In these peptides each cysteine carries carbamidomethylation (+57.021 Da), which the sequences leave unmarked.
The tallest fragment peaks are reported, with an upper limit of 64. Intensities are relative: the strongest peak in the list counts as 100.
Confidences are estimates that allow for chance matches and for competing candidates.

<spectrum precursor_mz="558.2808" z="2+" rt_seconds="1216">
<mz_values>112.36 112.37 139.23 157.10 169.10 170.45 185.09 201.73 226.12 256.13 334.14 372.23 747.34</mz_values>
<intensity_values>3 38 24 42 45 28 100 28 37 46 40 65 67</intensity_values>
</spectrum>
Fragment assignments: 157.10 is a2 | 169.10 is int. PA | 185.09 is b2 | 226.12 is int. PQ | 256.13 is b3 | 372.23 is y3 | 747.34 is y6
Top candidate: SPALQSCPQK (0.90)
Mods: only the fixed ones | Calculated mass: 1114.5441 Da | Precursor error: +2.6 ppm | Share of listed intensity explained: 71% | Measured neutral mass: 1114.547 Da

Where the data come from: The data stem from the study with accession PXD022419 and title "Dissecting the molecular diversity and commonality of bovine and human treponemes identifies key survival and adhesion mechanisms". The sample: organism: Treponema pedis; material: cell pellet. Enzyme: trypsin. The spectra were recorded on Q Exactive.